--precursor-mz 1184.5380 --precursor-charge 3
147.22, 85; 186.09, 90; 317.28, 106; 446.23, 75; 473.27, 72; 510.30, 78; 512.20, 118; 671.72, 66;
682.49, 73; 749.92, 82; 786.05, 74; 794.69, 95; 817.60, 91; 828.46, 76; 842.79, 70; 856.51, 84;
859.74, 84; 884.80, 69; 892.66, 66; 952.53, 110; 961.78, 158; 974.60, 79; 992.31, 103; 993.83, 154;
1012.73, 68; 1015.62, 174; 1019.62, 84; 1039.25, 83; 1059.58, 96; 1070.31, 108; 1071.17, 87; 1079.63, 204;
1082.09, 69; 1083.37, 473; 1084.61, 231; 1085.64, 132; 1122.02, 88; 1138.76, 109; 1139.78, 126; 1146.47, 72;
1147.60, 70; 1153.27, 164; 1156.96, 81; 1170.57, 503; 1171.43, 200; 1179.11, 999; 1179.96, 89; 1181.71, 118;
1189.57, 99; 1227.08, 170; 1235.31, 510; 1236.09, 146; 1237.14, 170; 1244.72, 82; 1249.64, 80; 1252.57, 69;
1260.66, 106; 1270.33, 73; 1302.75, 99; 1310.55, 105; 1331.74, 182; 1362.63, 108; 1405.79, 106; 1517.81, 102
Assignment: [+43.0058]-FYRGDTGNEPPENLSDEAGKAAMNTYFSEGLK (prob. 0.35)
What each peak is: y1 147.22 | y3 317.28 | y4 446.23 | y10 1189.57 | y11 1260.66 | y12 1331.74 | y15++ 794.69 | y23++ 1235.31 | b3 510.30 | b5 682.49 | b9 1083.37 | b14++ 817.60 | b21++ 1146.47 | a11 1249.64

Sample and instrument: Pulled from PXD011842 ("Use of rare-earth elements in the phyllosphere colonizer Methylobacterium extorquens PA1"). The sample originates from Methylorubrum extorquens PA1. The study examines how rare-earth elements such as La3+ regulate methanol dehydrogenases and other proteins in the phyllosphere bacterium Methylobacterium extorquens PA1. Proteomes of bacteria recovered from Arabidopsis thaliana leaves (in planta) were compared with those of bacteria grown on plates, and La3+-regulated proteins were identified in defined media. Experimental condition: strain: PA1; material: bacterial cells. Protein cleavage by trypsin. Setup: Orbitrap Fusion, HCD. Fragment tolerance: 0.5 m/z.